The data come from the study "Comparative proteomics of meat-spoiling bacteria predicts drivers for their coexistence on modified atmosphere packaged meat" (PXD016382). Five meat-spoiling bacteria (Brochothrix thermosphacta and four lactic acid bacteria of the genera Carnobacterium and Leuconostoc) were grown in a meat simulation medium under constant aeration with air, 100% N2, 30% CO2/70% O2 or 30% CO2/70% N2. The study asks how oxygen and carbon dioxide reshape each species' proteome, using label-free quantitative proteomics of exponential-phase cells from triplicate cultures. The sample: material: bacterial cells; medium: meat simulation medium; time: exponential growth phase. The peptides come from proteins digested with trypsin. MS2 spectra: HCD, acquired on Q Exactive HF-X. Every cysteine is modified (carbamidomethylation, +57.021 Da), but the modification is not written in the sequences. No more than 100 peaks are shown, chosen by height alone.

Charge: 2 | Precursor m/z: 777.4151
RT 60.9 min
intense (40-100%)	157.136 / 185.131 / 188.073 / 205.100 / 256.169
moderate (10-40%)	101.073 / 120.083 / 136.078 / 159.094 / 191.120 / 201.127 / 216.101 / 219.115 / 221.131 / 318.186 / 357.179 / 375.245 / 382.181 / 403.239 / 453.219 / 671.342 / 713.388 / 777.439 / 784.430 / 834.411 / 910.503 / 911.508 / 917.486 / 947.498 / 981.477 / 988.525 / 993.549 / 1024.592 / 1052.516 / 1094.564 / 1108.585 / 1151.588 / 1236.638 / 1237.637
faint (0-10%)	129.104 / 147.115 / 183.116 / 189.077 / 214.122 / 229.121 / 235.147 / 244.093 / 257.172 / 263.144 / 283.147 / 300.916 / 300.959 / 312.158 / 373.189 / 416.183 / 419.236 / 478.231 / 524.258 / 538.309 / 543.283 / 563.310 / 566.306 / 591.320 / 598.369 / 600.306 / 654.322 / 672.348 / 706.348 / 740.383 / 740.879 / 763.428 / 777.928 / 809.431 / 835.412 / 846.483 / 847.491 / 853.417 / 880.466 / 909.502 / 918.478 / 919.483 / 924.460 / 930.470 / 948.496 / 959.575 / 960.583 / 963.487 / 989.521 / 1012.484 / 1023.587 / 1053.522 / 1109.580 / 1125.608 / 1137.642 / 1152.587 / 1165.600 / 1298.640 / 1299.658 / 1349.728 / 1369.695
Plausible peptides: {"AIAFYADKLDQIW": "99%"}
Modifications: none
Chemical formula: C75H108N16O20
Calculated mass: 1552.7926 Da
Error: +14.8 ppm
Matched intensity: 56%
Bonds covered: 10 of 12
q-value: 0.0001
Protein match: Tetratricopeptide repeat protein (RAK27_09445, A0AAW9K5D1)
Residues: 148-160
Precursor neutral mass: 1552.816 Da
Residues the ladder does not order: A1-I2, D7-K8
Labelled peaks: Imm-Q (101.073), Imm-F (120.083), Imm-Y (136.078), a2 (157.136), Imm-W (159.094), b2 (185.131), AF-CO internal (191.120), LD-CO internal (201.127), y1 (205.100), AF internal (219.115), LD internal (229.121), b3 (256.169), b3+i (257.172), y2 (318.186), LDQ internal (357.179), a4 (375.245), AFY internal (382.181), b4 (403.239), AFYA internal (453.219), a5 (538.309), b5 (566.306), b8 (880.466), y7 (917.486), y8 (988.525), y8+i (989.521), b9 (993.549), b10 (1108.585), b10+i (1109.580), y9 (1151.588), y9+i (1152.587), b11 (1236.638), b11+i (1237.637), b12 (1349.728), y11 (1369.695)